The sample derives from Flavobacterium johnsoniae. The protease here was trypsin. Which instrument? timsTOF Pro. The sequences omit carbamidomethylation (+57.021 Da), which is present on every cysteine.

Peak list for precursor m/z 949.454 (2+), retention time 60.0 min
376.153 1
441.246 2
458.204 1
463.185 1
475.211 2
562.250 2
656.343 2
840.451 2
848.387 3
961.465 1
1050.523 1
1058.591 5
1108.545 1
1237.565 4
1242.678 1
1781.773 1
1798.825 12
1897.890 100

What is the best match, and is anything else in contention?
VPYDSVEFIYEDFFK - 99%

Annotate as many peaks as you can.
441.25 y3 | 848.39 y6 | 961.47 y7 | 1108.55 y8 | 1237.57 y9 | 1798.83 y14 | 475.21 b4 | 562.25 b5 | 1050.52 b9 | 1781.77 y14-NH3 | 1897.89 precursor | 376.15 internal PYD | 463.19 internal PYDS

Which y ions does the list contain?
y3, y6, y7, y8, y9 and y14.